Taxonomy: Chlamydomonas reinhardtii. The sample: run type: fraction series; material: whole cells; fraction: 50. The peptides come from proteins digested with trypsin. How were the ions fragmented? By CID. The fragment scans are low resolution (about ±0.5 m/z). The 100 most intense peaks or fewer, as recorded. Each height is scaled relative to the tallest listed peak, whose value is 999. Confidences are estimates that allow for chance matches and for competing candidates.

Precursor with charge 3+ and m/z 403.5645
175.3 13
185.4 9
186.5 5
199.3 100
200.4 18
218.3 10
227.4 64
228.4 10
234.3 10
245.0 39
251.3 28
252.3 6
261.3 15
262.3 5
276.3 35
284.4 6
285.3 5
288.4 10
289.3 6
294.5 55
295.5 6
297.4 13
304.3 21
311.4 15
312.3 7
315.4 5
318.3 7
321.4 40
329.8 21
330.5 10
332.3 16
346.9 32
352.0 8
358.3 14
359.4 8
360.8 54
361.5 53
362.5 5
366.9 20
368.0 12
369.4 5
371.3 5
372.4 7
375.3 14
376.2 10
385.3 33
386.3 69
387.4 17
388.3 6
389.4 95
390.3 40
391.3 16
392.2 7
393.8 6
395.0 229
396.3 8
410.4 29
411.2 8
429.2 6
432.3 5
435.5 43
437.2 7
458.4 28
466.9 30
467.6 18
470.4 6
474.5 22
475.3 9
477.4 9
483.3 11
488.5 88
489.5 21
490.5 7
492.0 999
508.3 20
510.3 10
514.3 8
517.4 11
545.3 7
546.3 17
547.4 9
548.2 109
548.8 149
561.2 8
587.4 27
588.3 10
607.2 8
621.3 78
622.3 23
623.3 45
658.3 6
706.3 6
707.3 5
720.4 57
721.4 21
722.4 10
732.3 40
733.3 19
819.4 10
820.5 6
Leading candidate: LLLHWGVEGGK
Confidence: secure
Molecular formula: C57H89N15O14
Theoretical neutral mass: 1207.6713 Da
Precursor mass error: +0.3 ppm
Matched intensity: 45%
Backbone bonds with an ion: 6 of 10
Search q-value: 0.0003
Taxon: Chlamydomonas reinhardtii
Fragment annotation: a2 = 199.3 | b2 = 227.4 | b6^2+ = 360.8 | y7^2+ = 366.9 | b7^2+ = 410.4 | y8^2+ = 435.5 | y9^2+ = 492.0 | y10^2+ = 548.2 | b6 = 720.4 | b6 M+1 = 721.4 | y7 = 732.3 | y7 M+1 = 733.3